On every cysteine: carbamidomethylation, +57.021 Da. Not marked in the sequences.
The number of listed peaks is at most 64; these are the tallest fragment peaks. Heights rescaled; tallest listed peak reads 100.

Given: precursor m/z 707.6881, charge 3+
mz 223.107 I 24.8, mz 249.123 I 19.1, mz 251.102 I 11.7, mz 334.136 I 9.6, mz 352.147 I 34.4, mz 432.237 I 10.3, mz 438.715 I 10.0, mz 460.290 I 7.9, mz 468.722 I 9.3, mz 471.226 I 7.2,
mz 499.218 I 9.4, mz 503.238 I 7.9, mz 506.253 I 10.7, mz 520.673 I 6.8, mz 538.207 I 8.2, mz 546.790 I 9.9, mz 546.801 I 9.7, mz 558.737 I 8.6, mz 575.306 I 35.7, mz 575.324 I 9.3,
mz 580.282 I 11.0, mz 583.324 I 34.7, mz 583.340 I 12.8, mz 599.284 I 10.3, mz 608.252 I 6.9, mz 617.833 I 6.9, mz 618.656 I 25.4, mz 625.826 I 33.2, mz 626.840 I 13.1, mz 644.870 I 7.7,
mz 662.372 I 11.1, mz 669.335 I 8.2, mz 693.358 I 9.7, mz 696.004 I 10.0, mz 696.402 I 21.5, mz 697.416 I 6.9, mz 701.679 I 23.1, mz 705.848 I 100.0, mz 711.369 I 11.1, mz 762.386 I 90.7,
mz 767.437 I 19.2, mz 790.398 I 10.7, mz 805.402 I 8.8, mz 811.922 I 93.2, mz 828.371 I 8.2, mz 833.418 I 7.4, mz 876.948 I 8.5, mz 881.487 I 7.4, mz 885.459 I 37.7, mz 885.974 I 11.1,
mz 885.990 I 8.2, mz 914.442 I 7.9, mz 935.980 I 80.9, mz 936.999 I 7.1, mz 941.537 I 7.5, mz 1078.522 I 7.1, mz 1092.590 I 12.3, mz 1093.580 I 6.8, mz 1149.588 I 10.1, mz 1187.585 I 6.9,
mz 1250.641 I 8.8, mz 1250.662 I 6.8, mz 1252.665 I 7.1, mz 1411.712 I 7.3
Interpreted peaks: y13++ 705.848; y15++ 811.922; y14++ 762.386; y17++ 935.980; y16++ 885.459; y11++ 575.306; y5 583.324; b3 352.147; y12++ 625.826; a2 223.107; precursor-H2O+++ 701.679; y6 696.402; y7 767.437; internal TF 249.123; y10 1092.590; b2 251.102; b6 711.369; b5-H2O 580.282; y8-H2O++ 432.237; y11 1149.588; y10++ 546.790; b6-H2O 693.358; b3-H2O 334.136; b4 499.218; y12 1250.641; y16-NH3++ 876.948; b17-H2O++ 914.442; y8 881.487; a4 471.226
Top hit: SYTFVLCTGPNNAIHGLEK - 99%
Modified residues: only the fixed ones
Precursor mass error: +3.0 ppm
Share of listed intensity explained: 71%
Backbone bonds with an ion: 12 of 18
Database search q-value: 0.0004
Precursor neutral mass: 2120.042 Da

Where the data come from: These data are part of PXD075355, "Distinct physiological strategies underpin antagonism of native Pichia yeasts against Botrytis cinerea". Organisms in this study: Pichia kudriavzevii and Pichia kluyveri. Tryptic peptides (200 ng) separated on nanoElute C18 column with 20-min gradient; timsTOF Pro 2, DDA-PASEF, m/z 100–1700, label-free; identification with PEAKS. Conditions of this sample: material: cells from culture; treatment: mono-culture. Protease: trypsin. Instrument of acquisition: timsTOF Pro.